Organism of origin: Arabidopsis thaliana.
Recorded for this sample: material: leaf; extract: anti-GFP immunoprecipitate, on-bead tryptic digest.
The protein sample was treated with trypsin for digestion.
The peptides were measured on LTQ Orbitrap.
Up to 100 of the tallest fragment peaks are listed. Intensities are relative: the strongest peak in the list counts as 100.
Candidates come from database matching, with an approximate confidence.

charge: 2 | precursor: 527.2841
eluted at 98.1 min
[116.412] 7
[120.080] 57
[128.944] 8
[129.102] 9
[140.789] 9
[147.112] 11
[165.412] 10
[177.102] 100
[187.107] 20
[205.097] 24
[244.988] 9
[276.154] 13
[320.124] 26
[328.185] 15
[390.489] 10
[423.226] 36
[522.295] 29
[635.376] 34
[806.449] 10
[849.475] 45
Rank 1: GFDVLVFEK [99%]
PTMs: none
Elemental formula: C51H76N10O14
Theoretical neutral mass: 1052.5542 Da
Explained intensity: 83%
Bond coverage: 7 of 8
Measured neutral mass: 1052.554 Da
Residues whose order the peaks leave open: G1-F2
Ions assigned:
120.080	imm F
129.102	y1-H2O
147.112	y1
177.102	a2
205.097	b2
276.154	y2
320.124	b3
328.185	int DVL
423.226	y3
522.295	y4
635.376	y5
849.475	y7